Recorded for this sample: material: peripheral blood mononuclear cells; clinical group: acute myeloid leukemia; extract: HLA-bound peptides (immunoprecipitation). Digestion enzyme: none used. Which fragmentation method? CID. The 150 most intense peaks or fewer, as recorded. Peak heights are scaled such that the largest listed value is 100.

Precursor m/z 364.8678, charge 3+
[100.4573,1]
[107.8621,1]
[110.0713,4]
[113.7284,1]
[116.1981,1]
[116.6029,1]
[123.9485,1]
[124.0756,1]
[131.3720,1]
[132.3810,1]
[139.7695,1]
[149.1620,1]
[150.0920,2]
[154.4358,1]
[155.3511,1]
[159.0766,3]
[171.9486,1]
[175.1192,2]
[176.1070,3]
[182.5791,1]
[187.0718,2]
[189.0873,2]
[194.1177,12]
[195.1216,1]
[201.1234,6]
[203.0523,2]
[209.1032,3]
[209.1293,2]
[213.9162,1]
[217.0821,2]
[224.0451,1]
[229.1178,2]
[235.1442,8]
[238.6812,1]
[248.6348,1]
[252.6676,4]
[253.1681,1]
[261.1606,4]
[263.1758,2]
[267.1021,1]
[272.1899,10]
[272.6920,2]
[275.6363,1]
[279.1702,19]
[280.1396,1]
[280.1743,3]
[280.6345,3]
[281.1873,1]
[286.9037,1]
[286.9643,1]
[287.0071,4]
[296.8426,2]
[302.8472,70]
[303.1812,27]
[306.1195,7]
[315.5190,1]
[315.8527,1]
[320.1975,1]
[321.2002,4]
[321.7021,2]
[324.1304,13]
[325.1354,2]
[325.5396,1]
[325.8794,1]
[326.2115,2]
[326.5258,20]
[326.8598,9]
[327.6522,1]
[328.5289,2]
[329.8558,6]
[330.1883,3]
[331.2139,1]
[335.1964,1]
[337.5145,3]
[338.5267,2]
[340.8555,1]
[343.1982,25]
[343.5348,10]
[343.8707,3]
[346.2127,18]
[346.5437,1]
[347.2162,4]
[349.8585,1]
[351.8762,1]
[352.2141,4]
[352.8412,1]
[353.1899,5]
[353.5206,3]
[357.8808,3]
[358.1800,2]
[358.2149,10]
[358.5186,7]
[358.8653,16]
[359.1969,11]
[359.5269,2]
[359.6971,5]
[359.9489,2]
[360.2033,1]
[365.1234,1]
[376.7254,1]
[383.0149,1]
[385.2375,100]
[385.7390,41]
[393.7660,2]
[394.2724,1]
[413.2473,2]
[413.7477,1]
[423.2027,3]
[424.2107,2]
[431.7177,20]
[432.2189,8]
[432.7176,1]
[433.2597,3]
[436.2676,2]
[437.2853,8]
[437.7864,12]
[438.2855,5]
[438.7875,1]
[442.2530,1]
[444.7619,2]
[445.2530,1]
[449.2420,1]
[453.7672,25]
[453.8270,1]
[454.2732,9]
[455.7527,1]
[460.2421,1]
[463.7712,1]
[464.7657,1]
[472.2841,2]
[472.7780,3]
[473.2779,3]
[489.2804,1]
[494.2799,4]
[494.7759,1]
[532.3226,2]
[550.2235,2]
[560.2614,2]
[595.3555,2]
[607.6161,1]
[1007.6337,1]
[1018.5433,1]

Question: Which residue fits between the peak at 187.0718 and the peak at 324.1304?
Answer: The match is histidine (H): gap 137.0586, residue mass 137.0589.

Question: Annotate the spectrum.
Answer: {"175.1192": "y1", "272.1899": "y4++", "385.2375": "y6++", "453.7672": "y7++", "302.8472": "y7+++", "326.5258": "y8+++", "187.0718": "b2", "324.1304": "b3", "550.2235": "b5", "376.7254": "y6-NH3++", "444.7619": "y7-H2O++", "445.2530": "y7-NH3++", "306.1195": "b3-H2O", "159.0766": "a2", "358.8653": "precursor-H2O+++", "595.3555": "int. PELVR", "110.0713": "immonium H", "272.6920": "y4++ 13C", "303.1812": "y7+++ 13C", "325.1354": "b3 13C", "326.8598": "y8+++ 13C", "359.1969": "precursor-H2O+++ 13C", "385.7390": "y6++ 13C", "454.2732": "y7++ 13C"}

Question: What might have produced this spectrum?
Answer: DAHPELVRR 0.95